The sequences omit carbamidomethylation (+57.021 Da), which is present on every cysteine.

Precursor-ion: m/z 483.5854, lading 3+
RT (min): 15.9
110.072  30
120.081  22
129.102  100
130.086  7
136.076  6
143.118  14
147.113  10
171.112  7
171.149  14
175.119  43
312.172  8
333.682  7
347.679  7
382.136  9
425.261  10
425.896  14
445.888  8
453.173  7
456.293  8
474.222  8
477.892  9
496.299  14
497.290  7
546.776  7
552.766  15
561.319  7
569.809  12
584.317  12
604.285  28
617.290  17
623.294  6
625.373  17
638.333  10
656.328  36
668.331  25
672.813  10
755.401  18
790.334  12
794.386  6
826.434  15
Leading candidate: LKDEHAVCALHR, 99%
Modified residues: only the fixed ones
Calculated mass: 1447.7354 Da
Share of listed intensity explained: 41%
Bond coverage: 9 of 11
Taxon: Nasonia vitripennis
Measured neutral mass: 1447.734 Da
Residues the ladder does not order: E4-H5, L10-H11
Peak identities:
mz,ion
110.072,immonium H
175.119,y1
347.679,b6++
382.136,internal-DEH
425.261,y3
445.888,y11+++
453.173,internal-DEHA
496.299,y4
546.776,y9++
604.285,y10++
656.328,y5
668.331,y11++
755.401,y6
826.434,y7

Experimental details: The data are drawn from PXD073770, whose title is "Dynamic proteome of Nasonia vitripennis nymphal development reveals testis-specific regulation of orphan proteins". The sample originates from Nasonia vitripennis. Enzyme used for proteolysis: trypsin. Acquisition was done on Q Exactive HF.